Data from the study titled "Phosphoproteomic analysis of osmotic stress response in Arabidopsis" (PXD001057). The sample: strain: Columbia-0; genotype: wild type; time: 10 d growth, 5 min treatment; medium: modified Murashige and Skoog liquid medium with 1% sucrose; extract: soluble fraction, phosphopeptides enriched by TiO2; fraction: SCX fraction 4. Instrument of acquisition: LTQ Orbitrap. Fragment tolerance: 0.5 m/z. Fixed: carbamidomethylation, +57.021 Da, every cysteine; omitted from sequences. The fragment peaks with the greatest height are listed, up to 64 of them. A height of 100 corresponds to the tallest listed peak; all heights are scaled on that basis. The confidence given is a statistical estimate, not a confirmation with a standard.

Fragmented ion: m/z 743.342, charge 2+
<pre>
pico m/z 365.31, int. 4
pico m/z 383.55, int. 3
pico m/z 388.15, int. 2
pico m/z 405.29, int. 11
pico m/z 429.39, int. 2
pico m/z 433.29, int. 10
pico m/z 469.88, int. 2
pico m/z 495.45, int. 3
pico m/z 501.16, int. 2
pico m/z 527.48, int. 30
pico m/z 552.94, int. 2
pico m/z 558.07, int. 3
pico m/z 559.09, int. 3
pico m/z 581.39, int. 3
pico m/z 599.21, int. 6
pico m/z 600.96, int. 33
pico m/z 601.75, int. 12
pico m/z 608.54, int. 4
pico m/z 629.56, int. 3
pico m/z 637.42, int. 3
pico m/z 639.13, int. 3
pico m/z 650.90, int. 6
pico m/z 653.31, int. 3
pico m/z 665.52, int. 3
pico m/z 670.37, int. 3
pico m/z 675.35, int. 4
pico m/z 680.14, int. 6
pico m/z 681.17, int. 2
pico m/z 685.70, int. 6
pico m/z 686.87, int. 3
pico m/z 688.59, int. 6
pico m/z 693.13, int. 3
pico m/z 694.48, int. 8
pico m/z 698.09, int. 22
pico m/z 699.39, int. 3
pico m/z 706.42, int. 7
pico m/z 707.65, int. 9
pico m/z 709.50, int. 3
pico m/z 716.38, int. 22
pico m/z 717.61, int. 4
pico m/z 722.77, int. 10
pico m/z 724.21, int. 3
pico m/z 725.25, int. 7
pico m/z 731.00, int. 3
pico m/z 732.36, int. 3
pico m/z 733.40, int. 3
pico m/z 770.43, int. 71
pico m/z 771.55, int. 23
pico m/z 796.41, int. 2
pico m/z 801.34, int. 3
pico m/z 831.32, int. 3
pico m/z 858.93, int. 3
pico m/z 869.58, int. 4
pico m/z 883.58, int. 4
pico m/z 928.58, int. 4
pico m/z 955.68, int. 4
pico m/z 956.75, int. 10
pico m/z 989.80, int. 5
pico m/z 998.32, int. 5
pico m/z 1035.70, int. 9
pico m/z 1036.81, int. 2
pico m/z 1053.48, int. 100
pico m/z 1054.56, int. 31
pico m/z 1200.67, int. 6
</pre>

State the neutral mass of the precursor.
Applying (m/z − 1.00728) × 2 yields 1484.669 Da.

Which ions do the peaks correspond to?
| m/z | ion |
|---|---|
| 770.43 | y6 |
| 869.58 | y7 +V |
| 956.75 | y8 +S |
| 1053.48 | y9 +P |
| 527.48 | y9++ |
| 1200.67 | y10 +F |
| 600.96 | y10++ |
| 433.29 | b4 |
| 716.38 | b7 +PSV |
| 928.58 | b9 +PD |
| 955.68 | y9-H3PO4 |
| 405.29 | a4 |
| 1054.56 | y9 iso1 |

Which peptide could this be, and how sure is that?
VSVFPSVPDM(ox)S(ph)PK, probability 0.99

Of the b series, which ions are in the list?
b4, b7 and b9.